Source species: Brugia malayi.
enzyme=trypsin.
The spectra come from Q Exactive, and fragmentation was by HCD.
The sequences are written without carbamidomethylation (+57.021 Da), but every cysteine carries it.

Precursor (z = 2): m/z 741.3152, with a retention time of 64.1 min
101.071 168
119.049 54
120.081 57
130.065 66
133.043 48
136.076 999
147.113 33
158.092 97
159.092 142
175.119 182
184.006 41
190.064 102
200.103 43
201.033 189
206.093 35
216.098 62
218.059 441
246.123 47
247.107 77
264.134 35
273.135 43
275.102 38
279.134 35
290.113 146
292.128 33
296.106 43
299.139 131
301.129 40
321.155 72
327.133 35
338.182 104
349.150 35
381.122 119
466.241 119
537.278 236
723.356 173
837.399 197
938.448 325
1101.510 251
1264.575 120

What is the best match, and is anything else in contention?
GCYYTNWAQYR (prob. 99%)

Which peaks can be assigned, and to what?
136.076 is imm. Y | 218.059 is b2 | 938.448 is y7 | 1101.510 is y8 | 537.278 is y4 | 837.399 is y6 | 175.119 is y1 | 723.356 is y5 | 101.071 is imm. Q | 159.092 is imm. W | 299.139 is internal-YY-CO | 1264.575 is y9 | 381.122 is b3 | 466.241 is y3 | 338.182 is y2 | 190.064 is a2 | 158.092 is y1-NH3 | 321.155 is y2-NH3 | 216.098 is internal-TN | 133.043 is imm. C(cam) | 200.103 is internal-AQ | 273.135 is internal-NW-CO | 301.129 is internal-NW | 327.133 is internal-YY | 264.134 is internal-QY-CO | 292.128 is internal-QY

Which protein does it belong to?
Endochitinase (P29030), residues 26 to 36; number of other genes with the same peptide: 6.

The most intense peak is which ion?
The peak at m/z 136.076 is imm. Y: the immonium ion of tyrosine.